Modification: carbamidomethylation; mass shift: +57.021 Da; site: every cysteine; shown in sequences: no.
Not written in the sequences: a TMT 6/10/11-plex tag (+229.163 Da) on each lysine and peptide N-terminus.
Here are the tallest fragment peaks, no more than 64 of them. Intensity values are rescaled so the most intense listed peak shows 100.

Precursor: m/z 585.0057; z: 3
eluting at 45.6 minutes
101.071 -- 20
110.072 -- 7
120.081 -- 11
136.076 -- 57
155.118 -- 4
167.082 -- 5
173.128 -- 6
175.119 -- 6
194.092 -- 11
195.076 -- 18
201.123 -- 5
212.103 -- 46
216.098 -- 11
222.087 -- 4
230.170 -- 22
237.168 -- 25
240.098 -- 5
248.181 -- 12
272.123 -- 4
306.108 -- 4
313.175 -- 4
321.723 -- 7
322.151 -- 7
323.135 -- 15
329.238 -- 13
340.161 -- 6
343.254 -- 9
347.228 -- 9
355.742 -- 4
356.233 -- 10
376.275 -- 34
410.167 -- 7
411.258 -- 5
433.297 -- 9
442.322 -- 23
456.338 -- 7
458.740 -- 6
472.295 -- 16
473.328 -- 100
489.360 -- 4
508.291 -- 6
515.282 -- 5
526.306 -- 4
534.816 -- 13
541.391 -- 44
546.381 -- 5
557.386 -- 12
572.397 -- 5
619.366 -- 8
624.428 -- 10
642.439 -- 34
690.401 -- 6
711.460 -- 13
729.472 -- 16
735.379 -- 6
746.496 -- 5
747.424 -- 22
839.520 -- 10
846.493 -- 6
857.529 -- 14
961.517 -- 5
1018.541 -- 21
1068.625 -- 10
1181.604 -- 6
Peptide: FLEAGVDGYVPK - very strong
Precursor mass error: +5.1 ppm
Intensity explained: 38%
Backbone bonds with an ion: 9 of 11
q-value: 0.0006
Order taken from the database: F1-E3
Interpreted peaks: 120.081 (imm. F); 136.076 (imm. Y); 230.170 (tag ion); 237.168 (y2 2+); 272.123 (int. GVD); 376.275 (y1); 473.328 (y2); 572.397 (y3); 619.366 (b3); 690.401 (b4); 747.424 (b5); 846.493 (b6); 961.517 (b7); 1018.541 (b8); 1181.604 (b9)

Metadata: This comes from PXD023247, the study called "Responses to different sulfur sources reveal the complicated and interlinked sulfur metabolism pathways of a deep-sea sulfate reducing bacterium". Sample source (organism): Oceanidesulfovibrio marinus. Experimental condition: run type: fraction series; strain: CS1; material: cells. The digesting enzyme was trypsin. The spectra come from Q Exactive Plus, and fragmentation was by HCD.